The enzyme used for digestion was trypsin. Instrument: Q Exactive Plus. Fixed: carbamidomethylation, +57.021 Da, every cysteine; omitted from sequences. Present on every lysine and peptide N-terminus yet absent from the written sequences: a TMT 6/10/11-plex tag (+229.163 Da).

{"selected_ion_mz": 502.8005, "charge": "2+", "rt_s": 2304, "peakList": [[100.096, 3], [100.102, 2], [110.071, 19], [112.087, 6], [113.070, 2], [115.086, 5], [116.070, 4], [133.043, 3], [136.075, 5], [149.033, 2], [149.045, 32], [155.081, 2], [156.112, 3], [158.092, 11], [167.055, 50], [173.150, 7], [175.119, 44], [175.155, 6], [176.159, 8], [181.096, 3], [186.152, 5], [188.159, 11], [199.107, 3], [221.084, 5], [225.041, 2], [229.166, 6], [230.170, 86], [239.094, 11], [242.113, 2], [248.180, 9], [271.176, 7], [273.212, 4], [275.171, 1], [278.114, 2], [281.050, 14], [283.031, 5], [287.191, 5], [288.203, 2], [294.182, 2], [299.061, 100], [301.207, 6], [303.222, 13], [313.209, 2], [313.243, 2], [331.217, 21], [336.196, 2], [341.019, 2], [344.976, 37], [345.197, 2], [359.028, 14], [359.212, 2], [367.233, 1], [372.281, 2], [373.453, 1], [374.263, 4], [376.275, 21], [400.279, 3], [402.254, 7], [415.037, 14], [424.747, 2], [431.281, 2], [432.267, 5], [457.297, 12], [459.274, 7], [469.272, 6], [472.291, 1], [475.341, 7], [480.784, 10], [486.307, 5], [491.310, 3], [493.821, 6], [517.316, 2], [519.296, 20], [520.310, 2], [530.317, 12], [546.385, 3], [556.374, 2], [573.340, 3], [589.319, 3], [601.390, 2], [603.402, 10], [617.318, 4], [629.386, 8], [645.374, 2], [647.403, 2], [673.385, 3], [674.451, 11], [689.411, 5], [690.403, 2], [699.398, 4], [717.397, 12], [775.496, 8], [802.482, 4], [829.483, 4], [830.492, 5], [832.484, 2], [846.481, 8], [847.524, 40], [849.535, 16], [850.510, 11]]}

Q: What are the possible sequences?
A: TTSPTLR - 90%

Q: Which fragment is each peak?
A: [(112.087, "R-NH3 immonium"), (158.092, "y1-NH3"), (175.119, "y1"), (230.170, "tag ion"), (271.176, "y2-NH3"), (288.203, "y2"), (303.222, "a1"), (331.217, "b1"), (432.267, "b2"), (469.272, "y4-NH3"), (486.307, "y4"), (491.310, "a3"), (519.296, "b3"), (573.340, "y5"), (699.398, "b5-H2O"), (717.397, "b5"), (802.482, "a6"), (830.492, "b6")]

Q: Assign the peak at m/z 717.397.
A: That's b5 at m/z 717.397, in other words the first 5 residues (TTSPT), charge 1+.

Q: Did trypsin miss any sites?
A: Zero missed sites.